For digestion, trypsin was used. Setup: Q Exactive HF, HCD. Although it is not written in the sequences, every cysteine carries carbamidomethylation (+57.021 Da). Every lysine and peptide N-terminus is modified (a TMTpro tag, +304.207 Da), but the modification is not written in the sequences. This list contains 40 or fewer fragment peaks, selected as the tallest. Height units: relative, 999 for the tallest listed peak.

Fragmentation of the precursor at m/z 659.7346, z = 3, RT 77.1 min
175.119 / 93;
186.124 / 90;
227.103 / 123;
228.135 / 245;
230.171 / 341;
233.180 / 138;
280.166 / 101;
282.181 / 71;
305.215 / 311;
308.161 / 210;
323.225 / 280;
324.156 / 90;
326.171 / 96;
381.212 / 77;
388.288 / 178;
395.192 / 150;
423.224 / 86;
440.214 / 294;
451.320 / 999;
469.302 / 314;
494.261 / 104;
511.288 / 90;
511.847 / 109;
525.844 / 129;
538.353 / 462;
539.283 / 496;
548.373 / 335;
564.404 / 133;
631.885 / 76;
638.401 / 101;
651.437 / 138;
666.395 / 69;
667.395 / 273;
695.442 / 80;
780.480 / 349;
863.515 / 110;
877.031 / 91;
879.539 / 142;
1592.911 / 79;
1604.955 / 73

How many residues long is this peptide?
The peptide is 9 residues long.

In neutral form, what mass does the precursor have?
In daltons, 1976.182, from (m/z − 1.00728) × 3.

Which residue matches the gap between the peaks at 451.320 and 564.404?
The residue matching the gap of 113.084 is leucine or isoleucine (L/I), residue mass 113.084.

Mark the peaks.
y1 +K 451.32, y2 +I 564.40, y3 +S 651.44, y4 +E 780.48, b3++ +KAE 469.30, b4++ +I 525.84, y5-CH4SO 863.52, parent-CH4SO+++ 638.40, cleaved tag 305.22

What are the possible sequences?
KAEIM(ox)ESIK - confident

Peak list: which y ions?
y1, y2, y3 and y4.

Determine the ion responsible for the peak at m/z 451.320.
Identity of m/z 451.320: y1 - the last residue (K), charge 1+.

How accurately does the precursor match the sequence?
From the calculated m/z, 659.7339, an error of +1.1 ppm follows.

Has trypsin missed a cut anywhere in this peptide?
Missed cleavages: 1; C-terminal to K1.